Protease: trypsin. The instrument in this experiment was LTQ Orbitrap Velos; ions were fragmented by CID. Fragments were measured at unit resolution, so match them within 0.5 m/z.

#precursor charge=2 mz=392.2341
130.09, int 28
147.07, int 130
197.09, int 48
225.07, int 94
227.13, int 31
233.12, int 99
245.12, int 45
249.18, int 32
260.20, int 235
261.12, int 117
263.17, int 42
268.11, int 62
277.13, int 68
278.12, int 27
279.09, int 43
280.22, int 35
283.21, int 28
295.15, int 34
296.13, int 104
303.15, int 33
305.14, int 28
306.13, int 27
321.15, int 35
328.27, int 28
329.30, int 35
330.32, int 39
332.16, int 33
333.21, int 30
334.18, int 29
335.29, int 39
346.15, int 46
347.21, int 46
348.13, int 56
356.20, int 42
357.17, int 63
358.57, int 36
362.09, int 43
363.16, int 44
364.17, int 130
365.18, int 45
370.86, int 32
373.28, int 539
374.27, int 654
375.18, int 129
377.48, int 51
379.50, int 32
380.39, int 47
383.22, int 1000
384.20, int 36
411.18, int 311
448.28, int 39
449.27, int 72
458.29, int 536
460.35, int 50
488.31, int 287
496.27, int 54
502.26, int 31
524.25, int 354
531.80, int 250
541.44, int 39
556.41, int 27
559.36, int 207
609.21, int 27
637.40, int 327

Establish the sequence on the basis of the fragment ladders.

The 2+ precursor at m/z 392.2341 corresponds to a neutral mass of 782.454 Da.

y fragments, read from the C-terminus, starting with one water and one proton (19.018):
y1 147.07: +128.05 = K/Q
y2 260.20: +113.13 = L/I
y3 373.28: +113.08 = L/I
y4 488.31: +115.03 = D
y5 559.36: +71.05 = A
Whole peptide (MH+) minus the last y ion: 224.10 = a mass that would fit H + S

Take a proton (1.007) as the start and read the b series from the N-terminus:
b2 225.07: +224.06 = a mass that would fit H + S
b3 296.13: +71.06 = A
b4 411.18: +115.05 = D
b5 524.25: +113.07 = L/I
b6 637.40: +113.15 = L/I
Taking water and the last b ion from MH+ leaves 128.05 = K/Q

These steps get as far as <gap 224.06>ADLL(K/Q), leaving the gaps open. L = Leu or Ile.

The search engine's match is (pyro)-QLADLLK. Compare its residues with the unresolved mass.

Gap 224.06 -> (pyro)-QL (224.116)
Whole peptide: calculated 782.454 Da, measured 782.454.

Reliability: 98%
Matched peaks: 130.09 y1-NH3+, 147.07 y1+, 197.09 a2+, 225.07 b2+, 260.20 y2+, 268.11 a3+, 279.09 b3-NH3+, 296.13 b3+, 356.20 y3-NH3+, 373.28 y3+, 383.22 precursor-H2O++, 411.18 b4+, 488.31 y4+, 524.25 b5+, 559.36 y5+, 637.40 b6+